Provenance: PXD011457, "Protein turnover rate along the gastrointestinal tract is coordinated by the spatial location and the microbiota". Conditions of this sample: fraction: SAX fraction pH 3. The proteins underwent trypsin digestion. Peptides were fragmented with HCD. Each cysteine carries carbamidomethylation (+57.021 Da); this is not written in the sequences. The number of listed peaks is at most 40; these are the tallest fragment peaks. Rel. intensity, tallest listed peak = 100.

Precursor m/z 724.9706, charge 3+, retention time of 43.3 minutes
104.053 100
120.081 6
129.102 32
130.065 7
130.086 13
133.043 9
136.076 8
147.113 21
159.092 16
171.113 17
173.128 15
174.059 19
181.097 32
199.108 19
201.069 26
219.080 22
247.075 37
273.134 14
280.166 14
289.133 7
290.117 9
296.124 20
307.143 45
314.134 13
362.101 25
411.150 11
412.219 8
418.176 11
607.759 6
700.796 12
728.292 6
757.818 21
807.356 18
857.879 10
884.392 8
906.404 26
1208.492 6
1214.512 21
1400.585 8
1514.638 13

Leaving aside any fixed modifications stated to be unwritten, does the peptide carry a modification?
No, none.

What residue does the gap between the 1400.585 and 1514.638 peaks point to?
Here the gap is 114.053, a match for asparagine (N) with its residue mass of 114.043.

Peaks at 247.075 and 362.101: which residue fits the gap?
Delta = 115.026; match: aspartate (D) (residue mass 115.027).

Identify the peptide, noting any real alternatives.
MDDPTVNWSNERYEECK
Conf.: high

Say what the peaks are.
y1 (147.11); y2 (307.14); y5 (728.29); y6 (884.39); y9 (1214.51); y9(2+) (607.76); y10 (1400.59); y10(2+) (700.80); y11 (1514.64); y11(2+) (757.82); y12(2+) (807.36); y13(2+) (857.88); y14(2+) (906.40); b2 (247.08); b3 (362.10); y1-H2O (129.10); y1-NH3 (130.09); y2-H2O (289.13); y2-NH3 (290.12); y3-H2O (418.18); a2 (219.08); internal PT-CO (171.11); internal PT-H2O (181.10); internal PT (199.11); internal DPT-H2O (296.12); internal DPT (314.13); internal PTVN (412.22); imm M (104.05); imm C(cam) (133.04); imm Y (136.08); imm W (159.09)

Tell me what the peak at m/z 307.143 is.
m/z 307.143 = y2; the last 2 residues (CK), charge 1+.

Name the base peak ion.
m/z 104.053, ion imm M, the immonium ion of methionine.